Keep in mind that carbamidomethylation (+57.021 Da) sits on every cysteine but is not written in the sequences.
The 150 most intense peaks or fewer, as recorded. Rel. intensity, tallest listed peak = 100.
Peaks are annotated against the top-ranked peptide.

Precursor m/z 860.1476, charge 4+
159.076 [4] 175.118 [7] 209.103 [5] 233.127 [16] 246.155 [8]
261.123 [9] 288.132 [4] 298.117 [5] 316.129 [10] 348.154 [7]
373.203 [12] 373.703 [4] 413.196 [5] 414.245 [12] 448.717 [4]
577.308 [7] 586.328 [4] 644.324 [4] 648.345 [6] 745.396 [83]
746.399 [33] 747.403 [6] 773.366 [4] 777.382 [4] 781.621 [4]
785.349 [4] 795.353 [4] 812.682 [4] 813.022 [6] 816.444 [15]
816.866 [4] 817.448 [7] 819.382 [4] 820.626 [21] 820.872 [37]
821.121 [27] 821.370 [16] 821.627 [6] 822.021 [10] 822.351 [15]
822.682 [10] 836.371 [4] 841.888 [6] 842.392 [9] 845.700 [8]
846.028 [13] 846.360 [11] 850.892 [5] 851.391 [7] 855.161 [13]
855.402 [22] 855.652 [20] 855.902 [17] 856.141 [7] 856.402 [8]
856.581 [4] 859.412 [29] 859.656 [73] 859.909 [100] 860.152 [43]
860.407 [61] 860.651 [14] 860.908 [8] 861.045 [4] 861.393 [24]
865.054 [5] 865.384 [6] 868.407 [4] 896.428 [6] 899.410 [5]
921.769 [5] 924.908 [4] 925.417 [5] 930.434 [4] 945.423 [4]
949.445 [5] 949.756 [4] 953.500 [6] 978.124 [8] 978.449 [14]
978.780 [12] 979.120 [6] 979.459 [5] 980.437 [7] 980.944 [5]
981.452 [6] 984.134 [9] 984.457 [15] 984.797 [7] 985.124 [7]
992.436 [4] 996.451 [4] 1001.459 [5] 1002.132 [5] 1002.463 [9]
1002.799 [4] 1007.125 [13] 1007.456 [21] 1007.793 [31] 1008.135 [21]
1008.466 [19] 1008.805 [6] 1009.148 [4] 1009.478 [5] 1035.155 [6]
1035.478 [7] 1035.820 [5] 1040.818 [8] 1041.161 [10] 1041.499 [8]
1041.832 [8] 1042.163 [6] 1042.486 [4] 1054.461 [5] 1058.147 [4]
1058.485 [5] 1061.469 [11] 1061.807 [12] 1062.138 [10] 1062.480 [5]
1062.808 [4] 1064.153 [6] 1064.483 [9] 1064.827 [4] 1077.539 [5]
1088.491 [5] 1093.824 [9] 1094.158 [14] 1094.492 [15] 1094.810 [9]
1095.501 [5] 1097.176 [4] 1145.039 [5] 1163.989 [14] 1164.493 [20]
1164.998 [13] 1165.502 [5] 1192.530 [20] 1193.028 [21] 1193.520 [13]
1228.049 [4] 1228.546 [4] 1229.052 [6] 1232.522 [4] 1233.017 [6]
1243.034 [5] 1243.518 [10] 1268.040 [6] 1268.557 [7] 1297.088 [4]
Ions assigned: [(175.118, "y1"), (246.155, "y2"), (414.245, "y4"), (577.308, "y5"), (648.345, "y6"), (745.396, "y7"), (373.203, "y7 2+"), (816.444, "y8"), (953.500, "y9"), (773.366, "y14 2+"), (841.888, "y15 2+"), (899.410, "y16 2+"), (992.436, "y17 2+"), (1192.530, "y21 2+"), (795.353, "y21 3+"), (1228.049, "y22 2+"), (978.124, "y27 3+"), (1007.125, "y28 3+"), (1061.469, "y29 3+"), (1093.824, "y30 3+"), (820.626, "y30 4+"), (159.076, "b2"), (820.872, "b16 2+"), (1243.034, "b23 2+"), (209.103, "internal HA"), (233.127, "internal PY-CO"), (261.123, "internal PY"), (288.132, "internal TW"), (348.154, "internal PYS"), (373.703, "y7 2+ isotope"), (746.399, "y7 isotope"), (747.403, "y7 2nd isotope"), (817.448, "y8 isotope"), (821.370, "b16 2+ isotope"), (842.392, "y15 2+ isotope"), (1007.456, "y28 3+ isotope"), (1007.793, "y28 3+ 2nd isotope"), (1008.135, "y28 3+ 3rd isotope"), (1061.807, "y29 3+ isotope"), (1062.138, "y29 3+ 2nd isotope"), (1062.480, "y29 3+ 3rd isotope"), (1094.158, "y30 3+ isotope"), (1094.492, "y30 3+ 2nd isotope"), (1193.028, "y21 2+ isotope"), (1193.520, "y21 2+ 2nd isotope"), (1228.546, "y22 2+ isotope"), (1229.052, "y22 2+ 2nd isotope")]
Call: SAPYSSGPVHAPDSTWDHNMFAEHAPAYPAAR
Estimated probability: 90%
Modifications: none
Monoisotopic mass: 3436.5320 Da
Precursor error: +8.5 ppm
Cleavages seen: 18 of 31
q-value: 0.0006
Neutral mass: 3436.561 Da
Order not fixed by the main ion series: S1-A2, S6-H10, P12-T15, N19-E23, P29-A30

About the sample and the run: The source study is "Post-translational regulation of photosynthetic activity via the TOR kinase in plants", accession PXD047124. Taxon: Nicotiana benthamiana. Conditions of this sample: material: leaf; treatment: vehicle (DMSO). The protein sample was treated with trypsin for digestion. Acquisition: HCD on Q Exactive.